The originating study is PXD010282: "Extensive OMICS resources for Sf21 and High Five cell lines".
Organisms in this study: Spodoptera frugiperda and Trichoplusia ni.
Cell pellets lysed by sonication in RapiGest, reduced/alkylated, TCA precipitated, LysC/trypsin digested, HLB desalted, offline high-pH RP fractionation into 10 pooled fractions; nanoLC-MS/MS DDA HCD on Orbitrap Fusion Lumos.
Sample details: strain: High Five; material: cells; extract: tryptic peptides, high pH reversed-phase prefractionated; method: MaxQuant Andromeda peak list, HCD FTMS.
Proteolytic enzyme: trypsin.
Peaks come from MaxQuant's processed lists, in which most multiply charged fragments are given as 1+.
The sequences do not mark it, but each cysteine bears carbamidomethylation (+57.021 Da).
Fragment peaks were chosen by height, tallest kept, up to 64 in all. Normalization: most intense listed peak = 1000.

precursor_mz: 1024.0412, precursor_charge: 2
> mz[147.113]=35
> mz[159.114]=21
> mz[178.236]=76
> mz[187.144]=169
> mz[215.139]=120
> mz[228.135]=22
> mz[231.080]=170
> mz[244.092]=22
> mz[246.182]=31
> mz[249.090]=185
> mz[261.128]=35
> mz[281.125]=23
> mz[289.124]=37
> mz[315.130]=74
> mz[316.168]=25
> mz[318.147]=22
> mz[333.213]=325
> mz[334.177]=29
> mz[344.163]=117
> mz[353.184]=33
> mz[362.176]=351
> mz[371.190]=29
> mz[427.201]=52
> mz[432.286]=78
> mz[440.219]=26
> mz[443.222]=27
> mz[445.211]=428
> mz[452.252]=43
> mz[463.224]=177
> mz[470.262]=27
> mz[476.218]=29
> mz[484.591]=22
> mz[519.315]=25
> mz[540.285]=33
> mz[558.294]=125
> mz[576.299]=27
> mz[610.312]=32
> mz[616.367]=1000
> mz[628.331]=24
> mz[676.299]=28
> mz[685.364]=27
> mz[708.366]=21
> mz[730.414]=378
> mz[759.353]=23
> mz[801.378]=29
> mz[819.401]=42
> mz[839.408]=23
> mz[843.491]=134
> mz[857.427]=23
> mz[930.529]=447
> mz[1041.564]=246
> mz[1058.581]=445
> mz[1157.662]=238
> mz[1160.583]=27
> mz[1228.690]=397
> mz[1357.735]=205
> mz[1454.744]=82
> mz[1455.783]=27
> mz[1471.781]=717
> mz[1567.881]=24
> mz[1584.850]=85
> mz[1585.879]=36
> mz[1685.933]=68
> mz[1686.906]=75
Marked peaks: y1+ 147.113, a2+ 187.144, b2+ 215.139, int. IN 228.135, int. M[Oxidation]T-H2O 231.080, int. NE 244.092, y2+ 246.182, int. M[Oxidation]T 249.090, int. IM[Oxidation] 261.128, int. NEA 315.130, y3+ 333.213, a3+ 334.177, b3-H2O+ 344.163, b3+ 362.176, y4+ 432.286, b4-H2O+ 445.211, b4+ 463.224, int. PSVSV 470.262, int. M[Oxidation]TIN 476.218, y5+ 519.315, b5-H2O+ 558.294, b5+ 576.299, y6+ 616.367, y7+ 730.414, b7-H2O+ 801.378, b7+ 819.401, y8+ 843.491, y9+ 930.529, y10-NH3+ 1041.564, y10+ 1058.581, y11+ 1157.662, y12+ 1228.690, y13+ 1357.735, y14-NH3+ 1454.744, y14+ 1471.781, y15+ 1584.850, y16+ 1685.933
Peptide: TIM[Oxidation]TINEAVQSLNPSVSVK [0.99]
Mods: oxidation on M3 | Precursor mass error: +0.6 ppm | Matched intensity: 89% | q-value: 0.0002